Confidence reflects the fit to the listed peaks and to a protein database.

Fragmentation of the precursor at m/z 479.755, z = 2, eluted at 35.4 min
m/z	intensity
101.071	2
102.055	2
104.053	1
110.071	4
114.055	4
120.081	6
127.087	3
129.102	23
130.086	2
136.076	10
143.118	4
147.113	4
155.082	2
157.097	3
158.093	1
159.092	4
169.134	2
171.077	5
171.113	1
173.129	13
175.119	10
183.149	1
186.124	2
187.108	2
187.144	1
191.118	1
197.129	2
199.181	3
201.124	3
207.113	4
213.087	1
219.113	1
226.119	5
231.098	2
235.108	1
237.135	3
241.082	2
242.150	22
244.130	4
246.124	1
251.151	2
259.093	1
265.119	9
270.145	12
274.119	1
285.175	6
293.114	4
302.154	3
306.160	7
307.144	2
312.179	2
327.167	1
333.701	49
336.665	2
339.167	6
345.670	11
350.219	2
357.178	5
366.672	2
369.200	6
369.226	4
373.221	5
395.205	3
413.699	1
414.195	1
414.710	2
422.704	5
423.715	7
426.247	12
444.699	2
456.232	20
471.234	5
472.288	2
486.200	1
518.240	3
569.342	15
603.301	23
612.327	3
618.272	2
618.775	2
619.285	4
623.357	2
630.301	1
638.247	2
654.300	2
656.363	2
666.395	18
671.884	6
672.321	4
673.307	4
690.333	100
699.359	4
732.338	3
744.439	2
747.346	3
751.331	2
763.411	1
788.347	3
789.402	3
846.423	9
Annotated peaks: y1 +R = 175.119, y3 +PT = 373.221, y4 +V = 472.288, y5 +P = 569.342, y5^2 = 285.175, y6 +P = 666.395, y6^2 = 333.701, b2 +YE = 293.114, y1-17 = 158.093, a2 = 265.119, immonium E = 102.055, immonium Y = 136.076
ID: YEPPVPTR
Conf.: 0.98
Share of listed intensity explained: 22%; Bond coverage: 5 of 7; Source protein: 26S proteasome regulatory subunit 4 (Psmc1, A0A3L7HI87); Protein positions: 25-32; Protein's organism: Cricetulus griseus; Residues the ladder does not order: Y1-E2, P6-T7
Probable co-eluting peptide: EESWGPPR, charge 2, m/z 479.23; its peaks: b2 = 259.093, y3 = 369.226, y4 = 426.247, y5 = 612.327, y6 = 699.359

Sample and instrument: Source organism: Cricetulus griseus. Sample details: strain: CHO-K1GS (non-antibody producing); material: cell pellet; medium: CD FortiCHO with 4 mM L-glutamine; treatment: cycloheximide before harvest; dose: 100 µg/ml for 5 min; time: 96 h (exponential phase). Digestion enzyme: trypsin. Peptides were fragmented with HCD and the spectra were recorded on Orbitrap Eclipse.